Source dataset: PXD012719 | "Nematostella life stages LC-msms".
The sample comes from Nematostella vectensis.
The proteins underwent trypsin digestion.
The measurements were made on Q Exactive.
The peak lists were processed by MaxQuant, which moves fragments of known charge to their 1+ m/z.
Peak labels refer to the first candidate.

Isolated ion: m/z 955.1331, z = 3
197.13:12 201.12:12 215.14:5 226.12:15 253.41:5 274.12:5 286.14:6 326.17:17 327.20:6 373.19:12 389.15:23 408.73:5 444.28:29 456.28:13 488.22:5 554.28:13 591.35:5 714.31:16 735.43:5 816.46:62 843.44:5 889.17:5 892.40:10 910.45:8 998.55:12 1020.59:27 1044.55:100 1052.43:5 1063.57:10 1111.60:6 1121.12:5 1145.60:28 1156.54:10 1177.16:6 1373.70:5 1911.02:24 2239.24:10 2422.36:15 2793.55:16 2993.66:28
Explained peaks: 444.28 = y4; 591.35 = y5; 816.46 = y7; 408.73 = y7²⁺; 1044.55 = y9; 1145.60 = y10; 1373.70 = y12; 389.15 = b3; 488.22 = b4; 892.40 = b7; 1052.43 = b8; 197.13 = PV internal; 201.12 = SL internal; 215.14 = IT internal; 226.12 = PQ internal; 326.17 = PVE internal; 373.19 = PQF internal; 554.28 = PVELD internal
Assignment: VC[Carbamidomethyl]EVFAWC[Carbamidomethyl]PVELDITPMPQFPSLK
ID confidence: 0.90
Modifications: carbamidomethylation on C2 and carbamidomethylation on C8; Formula: C132H199N29O36S3; Calculated monoisotopic mass: 2862.3795 Da; Error: -0.7 ppm; Bonds covered: 10 of 23; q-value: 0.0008; Organism: Nematostella vectensis; Measured neutral mass: 2862.377 Da; Order not shown by the fragments: V1-E3, F5-W7, P9-L12, D13-I14, P16-M17, P18-Q19, P21-K24